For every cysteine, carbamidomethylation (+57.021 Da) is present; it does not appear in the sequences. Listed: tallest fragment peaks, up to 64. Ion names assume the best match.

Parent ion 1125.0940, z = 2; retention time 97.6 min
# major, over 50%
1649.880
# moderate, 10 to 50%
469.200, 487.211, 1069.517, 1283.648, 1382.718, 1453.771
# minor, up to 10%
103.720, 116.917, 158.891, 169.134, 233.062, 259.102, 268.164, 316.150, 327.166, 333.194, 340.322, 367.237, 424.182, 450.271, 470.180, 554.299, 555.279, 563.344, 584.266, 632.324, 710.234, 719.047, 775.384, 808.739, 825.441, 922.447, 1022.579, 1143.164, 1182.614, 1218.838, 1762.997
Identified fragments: b3 = 259.102 | int PVA = 268.164 | int SLD = 316.150 | b5-H2O = 469.200 | b5-NH3 = 470.180 | b5 = 487.211 | y8 = 775.384 | y16^2+ = 825.441 | y9 = 922.447 | y10 = 1069.517 | y11 = 1182.614 | y12 = 1283.648 | y13 = 1382.718 | y14 = 1453.771 | y16 = 1649.880 | y17 = 1762.997
Likeliest peptide: GNSLDIPVAVTIFFGANDSALK (confidence 90%)
Modified residues: none | Formula: C102H161N25O32 | Calculated mass: 2248.1739 Da | Explained intensity: 78% | Cleavages seen: 10 of 21 | Precursor neutral mass: 2248.173 Da

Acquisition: Sampled organism(s): Homo sapiens. Protein digestion was performed with trypsin. Note that fragmentation was by HCD.